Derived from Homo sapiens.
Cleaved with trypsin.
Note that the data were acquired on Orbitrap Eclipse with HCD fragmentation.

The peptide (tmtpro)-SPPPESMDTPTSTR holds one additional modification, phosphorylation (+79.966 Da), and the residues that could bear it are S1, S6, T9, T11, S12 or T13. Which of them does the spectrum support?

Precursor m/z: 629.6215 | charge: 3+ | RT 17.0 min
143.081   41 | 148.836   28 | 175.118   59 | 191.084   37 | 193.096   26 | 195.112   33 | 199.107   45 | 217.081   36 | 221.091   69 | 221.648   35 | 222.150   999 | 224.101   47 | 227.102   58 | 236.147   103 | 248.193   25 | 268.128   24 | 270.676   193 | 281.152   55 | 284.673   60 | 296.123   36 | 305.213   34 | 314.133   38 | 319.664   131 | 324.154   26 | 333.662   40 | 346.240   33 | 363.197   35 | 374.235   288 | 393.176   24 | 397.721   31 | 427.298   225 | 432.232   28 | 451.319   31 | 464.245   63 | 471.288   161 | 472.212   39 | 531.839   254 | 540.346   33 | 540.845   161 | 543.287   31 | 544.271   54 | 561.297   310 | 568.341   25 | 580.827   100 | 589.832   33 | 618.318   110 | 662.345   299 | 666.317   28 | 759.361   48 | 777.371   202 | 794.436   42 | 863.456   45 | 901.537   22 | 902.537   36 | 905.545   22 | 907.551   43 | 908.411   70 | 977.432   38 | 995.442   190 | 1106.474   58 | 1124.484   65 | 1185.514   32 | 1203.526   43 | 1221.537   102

The site turns out to be S1: (tmtpro)-S(ph)PPPESMDTPTSTR. The signal assigned to y9 at 995.442, y10 at 1124.484 and y11 at 1221.537 is compatible with S1 and not with S6. The ions y6 at 662.345, y7 at 777.371 and y9 at 995.442 fit S1 and not T9. Putting the modification on S1 matches y5 at 561.297, y6 at 662.345 and y7 at 777.371; putting it on T11 does not.

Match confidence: 0.99
Assignments:
561.297	y5
662.345	y6
777.371	y7
995.442	y9
471.288	b2-H3PO4
1221.537	y11
908.411	y8
1124.484	y10
464.245	y4
175.118	y1
1106.474	y10-H2O
281.152	y5^2
544.271	y5-NH3
759.361	y7-H2O
1203.526	y11-H2O
794.436	b5-H3PO4
472.212	b1
977.432	y9-H2O
314.133	int(PES)
296.123	int(PES-H2O)
363.197	y3
305.213	whole tag
543.287	y5-H2O
666.317	b3
324.154	int(PPE)
568.341	b3-H3PO4